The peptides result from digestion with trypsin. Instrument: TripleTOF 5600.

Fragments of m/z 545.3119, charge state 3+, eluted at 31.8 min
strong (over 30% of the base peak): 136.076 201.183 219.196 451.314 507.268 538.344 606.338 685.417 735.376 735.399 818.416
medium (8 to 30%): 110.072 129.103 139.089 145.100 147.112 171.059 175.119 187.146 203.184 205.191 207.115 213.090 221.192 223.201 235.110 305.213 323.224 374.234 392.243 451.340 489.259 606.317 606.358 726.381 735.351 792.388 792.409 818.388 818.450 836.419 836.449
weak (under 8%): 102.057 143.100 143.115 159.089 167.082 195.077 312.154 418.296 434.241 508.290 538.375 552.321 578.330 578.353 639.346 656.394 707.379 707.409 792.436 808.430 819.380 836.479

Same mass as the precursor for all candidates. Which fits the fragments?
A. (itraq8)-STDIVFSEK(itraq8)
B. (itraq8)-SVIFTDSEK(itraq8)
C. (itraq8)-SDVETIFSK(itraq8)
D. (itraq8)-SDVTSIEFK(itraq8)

(itraq8)-SDVETIFSK(itraq8), labeled C.

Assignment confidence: 99%
Fragment annotation: cleaved tag = 305.213, b1 = 392.243, y1 = 451.314, b2-H2O = 489.259, b2 = 507.268, y2 = 538.344, a3 = 578.353, b3 = 606.338, y3 = 685.417, a4 = 707.379, b4 = 735.376, a5 = 808.430, b5-H2O = 818.416, b5 = 836.419